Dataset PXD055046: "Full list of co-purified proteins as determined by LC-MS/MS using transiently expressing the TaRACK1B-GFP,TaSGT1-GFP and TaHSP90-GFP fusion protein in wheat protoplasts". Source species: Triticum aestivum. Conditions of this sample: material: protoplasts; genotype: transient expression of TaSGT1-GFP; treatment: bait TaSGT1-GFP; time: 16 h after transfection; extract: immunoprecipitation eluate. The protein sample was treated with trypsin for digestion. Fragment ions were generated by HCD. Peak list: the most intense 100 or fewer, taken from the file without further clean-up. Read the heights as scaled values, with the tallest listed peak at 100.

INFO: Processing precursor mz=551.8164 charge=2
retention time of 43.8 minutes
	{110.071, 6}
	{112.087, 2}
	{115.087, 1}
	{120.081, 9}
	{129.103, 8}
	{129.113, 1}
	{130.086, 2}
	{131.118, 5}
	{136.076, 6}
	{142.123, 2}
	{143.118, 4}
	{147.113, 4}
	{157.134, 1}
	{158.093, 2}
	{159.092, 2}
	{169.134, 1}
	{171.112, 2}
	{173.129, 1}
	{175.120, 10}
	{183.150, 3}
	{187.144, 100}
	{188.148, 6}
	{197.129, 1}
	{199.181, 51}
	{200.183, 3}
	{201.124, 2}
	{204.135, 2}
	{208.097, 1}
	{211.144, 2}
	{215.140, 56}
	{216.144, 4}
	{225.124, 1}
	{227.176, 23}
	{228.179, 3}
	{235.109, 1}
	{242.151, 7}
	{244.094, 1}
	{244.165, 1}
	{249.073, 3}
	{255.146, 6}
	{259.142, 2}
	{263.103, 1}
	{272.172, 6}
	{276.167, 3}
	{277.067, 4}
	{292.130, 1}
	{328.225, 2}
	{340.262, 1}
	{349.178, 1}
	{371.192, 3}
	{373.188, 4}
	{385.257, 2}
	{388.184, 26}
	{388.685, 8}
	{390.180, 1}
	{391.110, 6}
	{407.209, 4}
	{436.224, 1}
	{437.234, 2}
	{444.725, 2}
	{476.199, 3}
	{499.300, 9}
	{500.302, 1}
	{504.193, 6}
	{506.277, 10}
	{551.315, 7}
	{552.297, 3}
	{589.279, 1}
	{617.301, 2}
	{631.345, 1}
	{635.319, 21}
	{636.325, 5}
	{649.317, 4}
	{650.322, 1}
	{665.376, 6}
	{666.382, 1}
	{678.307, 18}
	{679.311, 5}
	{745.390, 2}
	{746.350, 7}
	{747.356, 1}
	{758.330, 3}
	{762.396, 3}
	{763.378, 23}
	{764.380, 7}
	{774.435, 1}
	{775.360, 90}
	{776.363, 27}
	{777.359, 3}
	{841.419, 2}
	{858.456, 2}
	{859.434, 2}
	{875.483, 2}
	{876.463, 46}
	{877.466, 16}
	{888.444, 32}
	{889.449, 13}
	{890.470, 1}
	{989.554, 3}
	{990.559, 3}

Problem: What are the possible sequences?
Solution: LILQEVMTR - high, 99%

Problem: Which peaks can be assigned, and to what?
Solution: [(175.120, "y1 +R"), (276.167, "y2 +T"), (407.209, "y3 +M"), (506.277, "y4 +V"), (635.319, "y5 +E"), (763.378, "y6 +Q"), (876.463, "y7 +L"), (989.554, "y8 +I"), (227.176, "b2 +LI"), (340.262, "b3 +L"), (158.093, "y1-NH3"), (259.142, "y2-NH3"), (390.180, "y3-NH3"), (746.350, "y6-NH3"), (373.188, "y6-H2O^2"), (858.456, "y7-H2O"), (859.434, "y7-NH3"), (199.181, "a2"), (371.192, "internal LQE"), (112.087, "imm(R-NH3)"), (129.113, "imm(R)"), (200.183, "a2 13C"), (228.179, "b2 13C"), (636.325, "y5 13C"), (747.356, "y6-NH3 13C"), (764.380, "y6 13C"), (877.466, "y7 13C"), (990.559, "y8 13C")]

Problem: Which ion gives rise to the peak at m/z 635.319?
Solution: The peak at m/z 635.319 comes from y5, that is, the last 5 residues (EVMTR), charge 1+.

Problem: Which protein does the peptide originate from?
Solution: Uncharacterized protein (CFC21_080334, A0A9R1I1D8), residues 225 to 233 (shared; other genes: 6).

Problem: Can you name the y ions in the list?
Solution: y1, y2, y3, y4, y5, y6, y7 and y8.

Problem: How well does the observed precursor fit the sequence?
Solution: The error is -3.1 ppm, given a calculated m/z of 551.8181.